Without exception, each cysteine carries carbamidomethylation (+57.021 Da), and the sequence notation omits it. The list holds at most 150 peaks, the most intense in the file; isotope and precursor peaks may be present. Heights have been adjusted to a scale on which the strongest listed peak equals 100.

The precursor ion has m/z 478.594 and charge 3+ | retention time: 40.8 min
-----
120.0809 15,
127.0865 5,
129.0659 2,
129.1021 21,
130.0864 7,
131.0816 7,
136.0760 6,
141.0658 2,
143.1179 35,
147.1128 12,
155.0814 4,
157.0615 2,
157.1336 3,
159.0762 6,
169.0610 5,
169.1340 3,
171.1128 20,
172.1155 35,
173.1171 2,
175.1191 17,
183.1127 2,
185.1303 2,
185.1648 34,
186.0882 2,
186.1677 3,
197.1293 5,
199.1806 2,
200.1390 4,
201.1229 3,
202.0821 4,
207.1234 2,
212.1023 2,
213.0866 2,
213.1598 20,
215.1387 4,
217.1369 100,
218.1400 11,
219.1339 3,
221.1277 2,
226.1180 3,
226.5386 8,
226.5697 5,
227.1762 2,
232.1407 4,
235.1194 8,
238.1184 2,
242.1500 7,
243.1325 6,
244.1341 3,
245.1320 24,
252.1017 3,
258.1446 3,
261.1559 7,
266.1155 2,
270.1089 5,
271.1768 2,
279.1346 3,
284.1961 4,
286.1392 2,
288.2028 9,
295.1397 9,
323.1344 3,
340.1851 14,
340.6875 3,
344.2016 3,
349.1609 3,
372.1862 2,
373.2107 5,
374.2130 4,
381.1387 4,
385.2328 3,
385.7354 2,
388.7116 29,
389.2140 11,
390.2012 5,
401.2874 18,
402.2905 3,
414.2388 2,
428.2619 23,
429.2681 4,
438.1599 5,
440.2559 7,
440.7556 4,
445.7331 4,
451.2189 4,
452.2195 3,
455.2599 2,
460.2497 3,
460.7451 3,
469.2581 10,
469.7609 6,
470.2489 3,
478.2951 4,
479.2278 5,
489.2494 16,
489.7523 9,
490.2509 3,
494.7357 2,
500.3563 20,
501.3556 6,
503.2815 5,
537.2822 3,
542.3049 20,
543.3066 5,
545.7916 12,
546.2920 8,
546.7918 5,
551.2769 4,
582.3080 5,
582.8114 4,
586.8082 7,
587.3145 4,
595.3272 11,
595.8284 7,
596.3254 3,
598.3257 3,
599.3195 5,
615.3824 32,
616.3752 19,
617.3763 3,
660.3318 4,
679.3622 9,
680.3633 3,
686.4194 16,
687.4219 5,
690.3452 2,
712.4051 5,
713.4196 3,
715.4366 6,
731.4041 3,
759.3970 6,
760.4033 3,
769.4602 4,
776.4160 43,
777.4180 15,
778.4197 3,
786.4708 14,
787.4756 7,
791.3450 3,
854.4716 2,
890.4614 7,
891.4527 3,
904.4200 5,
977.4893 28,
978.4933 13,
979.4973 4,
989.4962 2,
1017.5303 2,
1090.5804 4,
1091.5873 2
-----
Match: MIVISNPHNPVGR (very strong)
Formula: C62H104N20O17S | Monoisotopic mass: 1432.7609 Da | Bond coverage: 10 of 12 | Organism: Fervidobacterium pennivorans
Ions assigned:
y1	175.1191
y2	232.1407
y4	428.2619
y5	542.3049
y6	679.3622
y6^2	340.1851
y7	776.4160
y7^2	388.7116
y8	890.4614
y8^2	445.7331
y9	977.4893
y9^2	489.2494
y10	1090.5804
y10^2	545.7916
y11^2	595.3272
b2	245.1320
b3	344.2016
y7-NH3	759.3970
y10-NH3^2	537.2822
y11-NH3^2	586.8082
b9-NH3	989.4962
a2	217.1369
internal-NPH	349.1609
a2 iso1	218.1400
y6^2 iso1	340.6875
y7^2 iso1	389.2140
y4 iso1	429.2681
y9^2 iso1	489.7523
y9^2 iso2	490.2509
y5 iso1	543.3066
y10^2 iso1	546.2920
y10^2 iso2	546.7918
y11-NH3^2 iso1	587.3145
y11^2 iso1	595.8284
y11^2 iso2	596.3254
y6 iso1	680.3633
y7-NH3 iso1	760.4033
y7 iso1	777.4180
y7 iso2	778.4197
y9 iso1	978.4933
y9 iso2	979.4973
y10 iso1	1091.5873
Probable second peptide in the scan: AVAVLIENK, 2+, precursor 478.79. Ions: y1 147.1128, b2 171.1128, b3 242.1500, y2 261.1559, y3 390.2012, y4 503.2815, y6 715.4366, y7 786.4708

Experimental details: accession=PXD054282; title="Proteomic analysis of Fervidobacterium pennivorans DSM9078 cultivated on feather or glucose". This one is from Fervidobacterium pennivorans DSM 9078. Sample details: strain: DSM 9078; genome: CP003260. Peptides were generated by digestion with trypsin. MS used: Orbitrap Exploris 480.